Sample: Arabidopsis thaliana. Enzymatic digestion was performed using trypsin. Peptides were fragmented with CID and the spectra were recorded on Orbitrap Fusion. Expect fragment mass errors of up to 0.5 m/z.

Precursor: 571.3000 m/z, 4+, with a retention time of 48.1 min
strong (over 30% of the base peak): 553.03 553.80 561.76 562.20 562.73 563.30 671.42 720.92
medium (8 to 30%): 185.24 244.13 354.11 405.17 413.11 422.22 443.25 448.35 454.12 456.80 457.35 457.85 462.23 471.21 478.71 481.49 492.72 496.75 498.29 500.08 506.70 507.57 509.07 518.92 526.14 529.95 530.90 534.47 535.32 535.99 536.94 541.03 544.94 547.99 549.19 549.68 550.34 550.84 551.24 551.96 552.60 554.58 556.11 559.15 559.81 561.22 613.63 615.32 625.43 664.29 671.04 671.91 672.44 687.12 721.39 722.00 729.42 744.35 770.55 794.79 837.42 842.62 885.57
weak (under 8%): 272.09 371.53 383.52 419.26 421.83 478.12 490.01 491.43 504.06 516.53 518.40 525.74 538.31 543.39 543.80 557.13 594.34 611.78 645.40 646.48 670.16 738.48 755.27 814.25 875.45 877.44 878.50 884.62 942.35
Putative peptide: TRDLENLVDDVKVSVGNSHGK [99%]
Elemental formula: C95H160N30O35; Calculated monoisotopic mass: 2281.1662 Da; Precursor mass error: +2.0 ppm; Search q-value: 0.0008; Measured neutral mass: 2281.171 Da; Order taken from the database: T1-E5, D9-V11, V13-V15, G16-K21
Fragment assignments:
884.62  y(9)
506.70  y(10)(2+) +K
671.42  y(13)(2+) +DDV
720.92  y(14)(2+) +V
615.32  b(5)
729.42  b(6) +N
421.83  b(7)(2+) +L
562.20  b(15)(3+)
842.62  b(15)(2+) or b(7)